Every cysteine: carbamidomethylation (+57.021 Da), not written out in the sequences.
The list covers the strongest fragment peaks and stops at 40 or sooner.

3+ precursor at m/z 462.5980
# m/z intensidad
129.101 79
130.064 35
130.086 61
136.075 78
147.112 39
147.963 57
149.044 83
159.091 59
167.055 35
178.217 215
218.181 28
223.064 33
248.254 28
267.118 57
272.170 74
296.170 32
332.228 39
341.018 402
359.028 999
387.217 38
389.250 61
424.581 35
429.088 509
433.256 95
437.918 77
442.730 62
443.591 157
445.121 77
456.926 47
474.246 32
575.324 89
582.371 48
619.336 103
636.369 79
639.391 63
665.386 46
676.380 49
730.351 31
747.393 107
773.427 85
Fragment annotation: y1 at 147.112, y2 at 389.250, y4 at 639.391, b3 at 433.256, b4 at 619.336, b5 at 747.393, b6²⁺ at 442.730, y1-H2O at 129.101, y1-NH3 at 130.086, precursor-NH3³⁺ at 456.926, Imm-Y at 136.075, Imm-W at 159.091
Peptide matches:
1. RYLWQHLK[GG]K (99%)
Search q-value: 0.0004; Protein's organism: Homo sapiens; Precursor neutral mass: 1384.772 Da; Residues whose order the peaks leave open: R1-L3

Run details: This one is from Homo sapiens. HEK293T lysates trypsin-digested; K-ε-GG ubiquitin remnant peptides enriched (PTMScan kit); EASY-nLC 1200 C18 120-min gradient; Orbitrap Fusion Lumos DDA, HCD 30%. Conditions of this sample: strain: HEK293T; material: cells; genotype: mysterin RING finger mutant (H4014N) overexpression; extract: K-ε-GG ubiquitin remnant peptide enrichment. Proteins were proteolysed with trypsin. MS instrument: Orbitrap Fusion Lumos | fragmentation: HCD.